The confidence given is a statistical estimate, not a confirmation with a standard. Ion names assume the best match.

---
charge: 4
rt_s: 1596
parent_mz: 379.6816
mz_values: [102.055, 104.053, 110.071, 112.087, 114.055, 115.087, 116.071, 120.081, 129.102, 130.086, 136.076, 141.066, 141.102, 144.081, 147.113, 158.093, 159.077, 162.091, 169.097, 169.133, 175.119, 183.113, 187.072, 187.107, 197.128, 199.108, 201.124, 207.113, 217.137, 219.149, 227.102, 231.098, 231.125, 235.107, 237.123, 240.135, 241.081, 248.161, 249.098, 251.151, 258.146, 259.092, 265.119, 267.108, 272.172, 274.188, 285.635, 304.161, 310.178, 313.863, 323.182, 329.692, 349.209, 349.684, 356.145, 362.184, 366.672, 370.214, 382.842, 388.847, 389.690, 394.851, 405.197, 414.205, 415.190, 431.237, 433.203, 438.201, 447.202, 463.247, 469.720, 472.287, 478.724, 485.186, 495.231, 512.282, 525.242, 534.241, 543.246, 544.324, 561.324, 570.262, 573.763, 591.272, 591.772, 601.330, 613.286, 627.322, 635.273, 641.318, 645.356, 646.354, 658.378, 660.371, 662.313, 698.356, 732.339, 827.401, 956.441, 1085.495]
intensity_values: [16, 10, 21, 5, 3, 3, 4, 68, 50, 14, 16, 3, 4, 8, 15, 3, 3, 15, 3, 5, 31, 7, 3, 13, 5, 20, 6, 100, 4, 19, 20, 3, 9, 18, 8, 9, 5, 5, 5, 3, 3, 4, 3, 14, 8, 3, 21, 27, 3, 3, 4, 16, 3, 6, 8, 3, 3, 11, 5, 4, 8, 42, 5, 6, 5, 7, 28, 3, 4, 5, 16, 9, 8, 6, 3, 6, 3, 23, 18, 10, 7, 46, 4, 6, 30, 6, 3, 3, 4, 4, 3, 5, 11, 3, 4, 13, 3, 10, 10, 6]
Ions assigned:
* 175.119 = y1
* 304.161 = y2
* 433.203 = y3
* 570.262 = y4
* 285.635 = y4 2+
* 698.356 = y5
* 349.684 = y5 2+
* 827.401 = y6
* 414.205 = y6 2+
* 956.441 = y7
* 478.724 = y7 2+
* 543.246 = y8 2+
* 591.772 = y9 2+
* 394.851 = y9 3+
* 235.107 = b2
* 158.093 = y1-NH3
* 415.190 = y3-H2O
* 405.197 = y6-H2O 2+
* 469.720 = y7-H2O 2+
* 534.241 = y8-H2O 2+
* 207.113 = a2
* 169.133 = internal VP-CO
* 197.128 = internal VP
* 199.108 = internal PE-CO
* 227.102 = internal PE
* 231.098 = internal EE-CO
* 240.135 = internal EK-H2O
* 241.081 = internal EE-H2O
* 249.098 = internal HE-H2O
* 258.146 = internal EK
* 259.092 = internal EE
* 267.108 = internal HE
* 356.145 = internal PEE
* 485.186 = internal PEEE
* 613.286 = internal PEEEK
* 102.055 = E immonium
* 110.071 = H immonium
* 112.087 = R-NH3 immonium
* 120.081 = F immonium
Peptide matches:
  SFVPEEEKHEER 0.99
Mods: none | Molecular formula: C65H98N18O24 | Monoisotopic mass: 1514.7001 Da | Precursor mass error: -1.9 ppm | Intensity explained: 62% | Bonds covered: 10 of 11 | From protein: PHD finger protein 14 (PHF14, O94880) | Order not fixed by the main ion series: S1-F2

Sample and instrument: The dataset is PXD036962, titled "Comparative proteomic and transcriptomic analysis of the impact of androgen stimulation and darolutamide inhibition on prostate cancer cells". Sampled organism(s): Homo sapiens. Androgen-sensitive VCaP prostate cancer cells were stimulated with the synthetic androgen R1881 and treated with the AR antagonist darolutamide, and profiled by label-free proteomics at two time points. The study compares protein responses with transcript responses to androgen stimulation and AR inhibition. The sample: strain: VCaP; material: prostate cancer cell line. Protein cleavage by trypsin. MS/MS on Q Exactive Plus, fragmentation by HCD.